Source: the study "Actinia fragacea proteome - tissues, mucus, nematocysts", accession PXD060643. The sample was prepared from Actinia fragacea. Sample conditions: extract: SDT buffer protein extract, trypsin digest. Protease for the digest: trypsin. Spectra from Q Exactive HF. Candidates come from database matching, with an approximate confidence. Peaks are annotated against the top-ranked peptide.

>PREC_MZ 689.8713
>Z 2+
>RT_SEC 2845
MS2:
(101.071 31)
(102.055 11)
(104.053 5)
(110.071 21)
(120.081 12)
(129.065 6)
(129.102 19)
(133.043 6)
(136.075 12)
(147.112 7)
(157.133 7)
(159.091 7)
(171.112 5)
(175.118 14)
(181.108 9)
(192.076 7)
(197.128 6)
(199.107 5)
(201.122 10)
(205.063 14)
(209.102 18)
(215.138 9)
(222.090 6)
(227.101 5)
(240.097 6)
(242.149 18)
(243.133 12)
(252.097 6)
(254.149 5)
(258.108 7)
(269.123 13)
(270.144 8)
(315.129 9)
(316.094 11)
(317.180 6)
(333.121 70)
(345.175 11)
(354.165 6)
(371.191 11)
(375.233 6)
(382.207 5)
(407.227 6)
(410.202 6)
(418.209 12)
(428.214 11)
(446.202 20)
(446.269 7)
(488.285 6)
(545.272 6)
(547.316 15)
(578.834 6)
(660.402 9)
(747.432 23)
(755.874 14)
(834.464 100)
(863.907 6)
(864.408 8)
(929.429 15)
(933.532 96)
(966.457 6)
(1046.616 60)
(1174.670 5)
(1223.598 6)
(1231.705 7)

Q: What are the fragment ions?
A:
  175.118 y1
  375.233 y3
  446.269 y4
  547.316 y5
  660.402 y6
  747.432 y7
  834.464 y8
  933.532 y9
  1046.616 y10
  1174.670 y11
  1231.705 y12
  205.063 b2
  333.121 b3
  446.202 b4
  545.272 b5
  578.834 y11-H2O^2
  269.123 b3-CH4SO
  316.094 b3-NH3
  382.207 b4-CH4SO
  418.209 a4
  197.128 internal IT-H2O
  201.122 internal SI
  215.138 internal IT
  242.149 internal QI
  101.071 immonium Q
  104.053 immonium M

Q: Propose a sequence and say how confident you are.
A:
* M[Oxidation]GQIVSSITASLR (near certain)